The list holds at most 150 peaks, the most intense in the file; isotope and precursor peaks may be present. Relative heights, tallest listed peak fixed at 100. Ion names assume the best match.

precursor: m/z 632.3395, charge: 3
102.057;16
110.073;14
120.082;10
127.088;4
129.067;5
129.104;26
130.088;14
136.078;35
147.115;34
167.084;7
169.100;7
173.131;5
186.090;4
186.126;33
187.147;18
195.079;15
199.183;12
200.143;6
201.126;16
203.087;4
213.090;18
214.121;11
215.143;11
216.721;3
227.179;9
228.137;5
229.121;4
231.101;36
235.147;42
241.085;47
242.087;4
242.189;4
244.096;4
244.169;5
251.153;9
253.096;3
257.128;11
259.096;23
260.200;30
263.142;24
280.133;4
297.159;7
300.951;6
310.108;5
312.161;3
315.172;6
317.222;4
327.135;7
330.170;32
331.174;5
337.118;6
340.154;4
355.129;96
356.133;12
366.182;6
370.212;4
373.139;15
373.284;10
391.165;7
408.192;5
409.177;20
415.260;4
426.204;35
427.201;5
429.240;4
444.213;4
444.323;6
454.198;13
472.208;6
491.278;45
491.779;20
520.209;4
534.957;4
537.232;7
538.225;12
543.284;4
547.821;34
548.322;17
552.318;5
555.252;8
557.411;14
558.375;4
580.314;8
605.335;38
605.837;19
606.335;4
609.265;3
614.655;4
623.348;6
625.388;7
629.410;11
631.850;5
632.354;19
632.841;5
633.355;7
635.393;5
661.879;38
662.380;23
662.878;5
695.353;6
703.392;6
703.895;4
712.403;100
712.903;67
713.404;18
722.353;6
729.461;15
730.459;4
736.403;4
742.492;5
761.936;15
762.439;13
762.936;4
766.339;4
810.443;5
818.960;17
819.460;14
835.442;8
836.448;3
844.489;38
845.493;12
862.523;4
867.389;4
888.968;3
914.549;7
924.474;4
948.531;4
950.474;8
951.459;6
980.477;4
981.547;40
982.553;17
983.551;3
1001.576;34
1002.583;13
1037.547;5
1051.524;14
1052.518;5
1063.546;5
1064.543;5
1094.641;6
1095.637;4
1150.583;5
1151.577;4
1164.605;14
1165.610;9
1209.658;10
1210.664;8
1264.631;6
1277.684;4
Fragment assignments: 102.057 a1, 110.073 H immonium, 129.104 y1-H2O, 130.088 y1-NH3, 147.115 y1, 173.131 int. VT-CO, 186.126 int. NV-CO, 187.147 y3^2, 199.183 int. LL-CO, 201.126 int. VT, 214.121 int. NV, 215.143 int. TL, 227.179 int. LL, 229.121 int. LD, 231.101 a2, 241.085 b2-H2O, 242.087 b2-H2O iso1, 242.189 y2-H2O, 244.096 int. EN, 251.153 int. IH, 253.096 int. HD, 259.096 b2, 260.200 y2, 297.159 int. NVT-H2O, 312.161 int. TLD-H2O, 315.172 int. NVT, 330.170 int. TLD, 331.174 int. TLD iso1, 355.129 b3-H2O, 356.133 b3-H2O iso1, 366.182 int. DIH, 373.139 b3, 373.284 y3, 429.240 int. VTLD, 444.213 a4, 444.323 y4, 454.198 b4-H2O, 472.208 b4, 491.278 y9^2, 491.779 y9^2 iso1, 547.821 y10^2, 548.322 y10^2 iso1, 555.252 b5-H2O, 557.411 y5, 605.335 y11^2, 605.837 y11^2 iso1, 606.335 y11^2 iso2, 661.879 y12^2, 662.380 y12^2 iso1, 662.878 y12^2 iso2, 703.392 y13-H2O^2, 703.895 y13-H2O^2 iso1, 712.403 y13^2, 712.903 y13^2 iso1, 713.404 y13^2 iso2, 729.461 y7, 730.459 y7 iso1, 761.936 y14^2, 762.439 y14^2 iso1, 762.936 y14^2 iso2, 810.443 y15-NH3^2, 818.960 y15^2, 819.460 y15^2 iso1, 844.489 y8, 845.493 y8 iso1, 981.547 y9, 982.553 y9 iso1, 983.551 y9 iso2, 1051.524 b9, 1052.518 b9 iso1, 1094.641 y10, 1095.637 y10 iso1, 1209.658 y11, 1210.664 y11 iso1
Proposed peptides:
1. EENVTLDIHDGDLALLK, probability 0.99
Modifications: none; Molecular formula: C82H135N21O30; Mass error: +14.9 ppm; Share of listed intensity explained: 68%; Backbone bonds with an ion: 14 of 16; Order taken from the database: G11-D12

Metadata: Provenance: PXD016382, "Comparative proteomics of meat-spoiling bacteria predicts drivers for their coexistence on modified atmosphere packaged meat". Proteins were proteolysed with trypsin. Fragmentation: HCD; instrument: Q Exactive HF-X.